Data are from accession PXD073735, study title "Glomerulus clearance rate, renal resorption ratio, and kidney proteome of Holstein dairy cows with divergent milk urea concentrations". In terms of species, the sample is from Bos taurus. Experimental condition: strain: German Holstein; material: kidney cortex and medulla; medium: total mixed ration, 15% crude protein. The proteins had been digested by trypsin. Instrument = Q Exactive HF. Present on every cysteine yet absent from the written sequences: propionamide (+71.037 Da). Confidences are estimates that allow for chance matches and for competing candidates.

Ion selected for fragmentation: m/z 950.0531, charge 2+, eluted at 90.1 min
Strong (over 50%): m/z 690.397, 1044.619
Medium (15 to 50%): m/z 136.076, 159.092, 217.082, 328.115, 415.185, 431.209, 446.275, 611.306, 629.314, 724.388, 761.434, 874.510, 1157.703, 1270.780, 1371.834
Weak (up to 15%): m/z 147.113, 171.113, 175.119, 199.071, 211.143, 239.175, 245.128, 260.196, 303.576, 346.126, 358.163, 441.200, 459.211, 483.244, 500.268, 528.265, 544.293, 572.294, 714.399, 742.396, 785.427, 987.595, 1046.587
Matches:
  IGLN[Deamidated]ETLLGIIAPFWLK (confidence 95%)
Modified residues: deamidation on N4 | Elemental formula: C93H147N19O23 | Calculated monoisotopic mass: 1898.0917 Da | Share of listed intensity explained: 80% | Bonds covered: 12 of 16 | Observed mass: 1898.092 Da | Order not fixed by the main ion series: I1-G2, L3-E5, P13-F14
Ions assigned: {"690.397": "y5", "1044.619": "y9", "1157.703": "y10", "874.510": "y7", "761.434": "y6", "431.209": "internal-PFW", "1371.834": "y12", "159.092": "W immonium", "446.275": "y3", "415.185": "internal-GLN[Deamidated]E", "328.115": "internal-N[Deamidated]ET-H2O", "724.388": "b7-H2O", "611.306": "b6-H2O", "629.314": "b6", "1270.780": "y11", "147.113": "y1", "171.113": "b2", "544.293": "internal-PFWL", "742.396": "b7", "987.595": "y8", "358.163": "internal-LN[Deamidated]E", "500.268": "a5", "260.196": "y2", "346.126": "internal-N[Deamidated]ET", "714.399": "a7", "245.128": "internal-PF", "528.265": "b5"}